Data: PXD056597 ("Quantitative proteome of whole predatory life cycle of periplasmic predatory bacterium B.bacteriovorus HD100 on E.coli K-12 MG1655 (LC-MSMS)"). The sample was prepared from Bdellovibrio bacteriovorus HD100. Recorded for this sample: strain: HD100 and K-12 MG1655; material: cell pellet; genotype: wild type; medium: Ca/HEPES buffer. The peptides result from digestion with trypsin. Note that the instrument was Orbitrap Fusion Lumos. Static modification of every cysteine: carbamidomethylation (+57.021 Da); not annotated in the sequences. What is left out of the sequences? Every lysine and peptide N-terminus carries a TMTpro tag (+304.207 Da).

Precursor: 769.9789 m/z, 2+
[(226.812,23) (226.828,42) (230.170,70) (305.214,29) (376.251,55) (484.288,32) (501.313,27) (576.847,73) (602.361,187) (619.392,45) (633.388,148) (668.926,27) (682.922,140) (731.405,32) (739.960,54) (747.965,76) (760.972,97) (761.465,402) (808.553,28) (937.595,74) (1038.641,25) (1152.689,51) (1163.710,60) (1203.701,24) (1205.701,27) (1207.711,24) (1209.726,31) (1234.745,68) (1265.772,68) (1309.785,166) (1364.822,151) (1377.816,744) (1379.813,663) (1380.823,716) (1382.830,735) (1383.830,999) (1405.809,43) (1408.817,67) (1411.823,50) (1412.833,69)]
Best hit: AKETNLVR
Probability correct: 0.99
Modified residues: only the fixed ones
Elemental formula: C55[13C]14H121N15[15N]4O19
Calculated monoisotopic mass: 1537.9437 Da
Precursor error: -0.3 ppm
Share of listed intensity explained: 24%
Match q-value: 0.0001
Protein match: Large ribosomal subunit protein bL19 (rplS, Q6ML99)
Organism: Bdellovibrio bacteriovorus
Order taken from the database: none
Peak annotations: 305.214 = intact tag | 376.251 = b1 | 484.288 = y4-NH3 | 501.313 = y4 | 576.847 = b5++ | 602.361 = y5 | 633.388 = b6++ | 682.922 = b7++ | 731.405 = y6 | 760.972 = p-H2O++ | 761.465 = p-NH3++ | 808.553 = b2 | 937.595 = b3 | 1038.641 = b4 | 1152.689 = b5 | 1163.710 = y7 | 1265.772 = b6